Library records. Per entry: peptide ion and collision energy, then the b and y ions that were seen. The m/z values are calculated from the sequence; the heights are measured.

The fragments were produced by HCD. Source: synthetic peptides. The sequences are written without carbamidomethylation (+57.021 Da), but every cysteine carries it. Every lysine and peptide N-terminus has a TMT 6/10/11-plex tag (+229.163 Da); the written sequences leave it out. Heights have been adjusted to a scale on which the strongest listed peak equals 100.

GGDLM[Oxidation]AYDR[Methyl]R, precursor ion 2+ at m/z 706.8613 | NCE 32
175.1190	100	y1+
287.1917	3	b1+
344.2131	4	b2+
345.2357	99	y2+
459.2401	92	b3+
477.7449	16	y7++
535.2584	3	y8++
572.3242	9	b4+
619.8055	45	b9++
719.3596	4	b5+
790.3967	6	b6+
953.4600	5	b7+
954.4825	15	y7+
1068.4869	49	b8+
1069.5095	11	y8+
1238.6036	22	b9+

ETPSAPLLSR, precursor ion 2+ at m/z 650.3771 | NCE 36
175.1190	99	y1+
359.2128	60	b1+
460.2605	33	b2+
585.3719	22	y5+
644.3453	21	b4+
656.4090	7	y6+
715.3824	100	b5+
812.4351	9	b6+
840.4938	83	y8+
925.5192	62	b7+
941.5414	58	y9+
1038.6033	30	b8+
1125.6353	32	b9+

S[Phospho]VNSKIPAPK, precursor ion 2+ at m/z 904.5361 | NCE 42
376.2757	12	y1+
397.1686	2	b1+
473.3285	100	y2+
544.3656	9	y3+
556.3838	1	y6++
599.8998	1	y7++
641.4184	52	y4+
656.9213	1	y8++
706.4555	1	y9++
754.5024	6	y5+

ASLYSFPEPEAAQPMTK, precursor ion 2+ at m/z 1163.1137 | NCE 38
301.2073	20	b1+
376.2757	32	y1+
388.2393	41	b2+
477.3234	21	y2+
501.3234	49	b3+
608.3639	6	y3+
664.3867	42	b4+
705.4167	100	y4+
751.4188	51	b5+
833.4752	9	y5+
898.4872	32	b6+
904.5123	6	y6+
975.5494	8	y7+
1124.5825	14	b8+
1201.6448	19	y9+
1427.7402	12	y11+

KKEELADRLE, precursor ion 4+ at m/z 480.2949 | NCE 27
148.0604	21	y1+
261.1445	9	y2+
294.2177	9	b1++
315.5669	27	b2+++
358.5811	51	b3+++
401.5952	68	b4+++
417.2456	28	y3+
439.2899	20	b5+++
462.9690	24	b6+++
501.3113	100	b7+++
603.3097	8	y5+
666.3721	11	y9++
716.3937	13	y6+
845.4363	13	y7+

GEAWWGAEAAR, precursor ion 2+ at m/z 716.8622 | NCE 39
175.1190	100	y1+
246.1561	10	y2+
287.1917	24	b1+
317.1932	62	y3+
416.2343	74	b2+
446.2358	6	y4+
487.2714	68	b3+
517.2729	7	y5+
574.2944	32	y6+
673.3507	90	b4+
760.3737	38	y7+
859.4300	25	b5+
916.4515	36	b6+
946.4530	23	y8+
987.4886	23	b7+
1017.4901	34	y9+
1116.5311	24	b8+
1146.5327	8	y10+
1187.5682	9	b9+
1258.6053	12	b10+

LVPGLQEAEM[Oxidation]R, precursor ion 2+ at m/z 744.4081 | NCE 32
175.1190	10	y1+
322.1544	12	y2+
343.2543	63	b1+
442.3227	100	b2+
522.2341	6	y4+
523.7504	5	y9++
573.2846	2	y10++
596.3969	3	b4+
651.2767	1	y5+
709.4810	7	b5+
779.3352	1	y6+
837.5396	5	b6+
949.4407	1	y8+
966.5822	9	b7+
1037.6193	4	b8+
1046.4935	37	y9+
1145.5619	9	y10+
1166.6619	14	b9+
1313.6973	2	b10+

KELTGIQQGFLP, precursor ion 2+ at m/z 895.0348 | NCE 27
116.0706	1	y1+
229.1547	3	y2+
614.8869	3	b7++
678.9162	8	b8++
707.4269	16	b9++
780.9611	71	b10++
837.5032	100	b11++
1100.7080	3	b6+
1228.7666	2	b7+
1560.9150	1	b10+

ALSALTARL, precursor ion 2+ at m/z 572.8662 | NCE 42
132.1019	5	y1+
288.2030	7	y2+
301.2073	68	b1+
359.2401	7	y3+
414.2914	26	b2+
460.2878	11	y4+
501.3234	39	b3+
507.3189	18	b8++
572.3605	100	b4+
573.3719	98	y5+
644.4090	5	y6+
685.4446	46	b5+
731.4410	26	y7+
786.4922	18	b6+
844.5251	14	y8+
857.5294	9	b7+

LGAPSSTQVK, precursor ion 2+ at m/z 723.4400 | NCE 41
343.2543	50	b1+
376.2757	74	y1+
400.2757	100	b2+
471.3128	82	b3+
475.3441	36	y2+
488.2873	3	y7++
568.3656	4	b4+
603.4027	19	y3+
655.3976	10	b5+
704.4504	16	y4+
742.4297	13	b6+
791.4824	15	y5+
843.4774	11	b7+
878.5145	13	y6+
971.5359	21	b8+
975.5672	68	y7+
1046.6044	7	y8+
1070.6044	9	b9+
1103.6259	19	y9+

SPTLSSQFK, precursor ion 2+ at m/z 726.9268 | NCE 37
317.2022	100	b1+
376.2757	46	y1+
414.2550	1	b2+
515.3027	25	b3+
523.3442	41	y2+
568.8293	5	y8++
628.3867	21	b4+
651.4027	17	y3+
715.4188	18	b5+
738.4348	30	y4+
802.4508	12	b6+
825.4668	45	y5+
930.5094	18	b7+
938.5508	17	y6+
1039.5985	9	y7+
1077.5778	8	b8+
1136.6512	62	y8+